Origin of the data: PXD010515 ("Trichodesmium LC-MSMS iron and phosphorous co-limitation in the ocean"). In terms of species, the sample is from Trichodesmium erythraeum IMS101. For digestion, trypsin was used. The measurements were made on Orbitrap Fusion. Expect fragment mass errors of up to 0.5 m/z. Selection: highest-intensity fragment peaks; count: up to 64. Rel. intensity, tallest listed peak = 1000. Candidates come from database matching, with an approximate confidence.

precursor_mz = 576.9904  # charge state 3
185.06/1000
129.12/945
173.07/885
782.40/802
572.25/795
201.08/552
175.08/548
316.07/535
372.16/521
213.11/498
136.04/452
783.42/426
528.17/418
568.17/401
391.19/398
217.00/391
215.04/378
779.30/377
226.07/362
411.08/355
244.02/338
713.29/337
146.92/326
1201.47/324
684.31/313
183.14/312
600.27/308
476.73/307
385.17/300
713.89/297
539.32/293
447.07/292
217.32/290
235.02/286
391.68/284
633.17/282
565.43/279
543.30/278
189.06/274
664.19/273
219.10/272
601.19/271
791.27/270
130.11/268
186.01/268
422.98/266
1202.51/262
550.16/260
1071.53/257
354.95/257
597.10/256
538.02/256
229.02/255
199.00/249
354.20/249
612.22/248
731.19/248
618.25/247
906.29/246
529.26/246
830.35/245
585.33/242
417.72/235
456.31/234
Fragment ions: y1 +K (146.92); y2 +P (244.02); y3 +K (372.16); y5 +TV (572.25); y7 +PI (782.40); y7^2 (391.68); y11 (1201.47); y15^3 (539.32); b2 +IV (213.11); b5 +SEV (528.17); y2-H2O (226.07); y3-H2O (354.20); b4-H2O (411.08); a2 (185.06); y7 iso1 (783.42); y11 iso1 (1202.51)
Assignment: IVSEVMSSNPITVKPK
Posterior probability: 90%
Chemical formula: C76H133N19O24S | Theoretical neutral mass: 1727.9492 Da | Error: +0.1 ppm | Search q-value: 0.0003 | Organism: Trichodesmium erythraeum | Order not shown by the fragments: S3-V5, M6-N9, P10-I11, T12-V13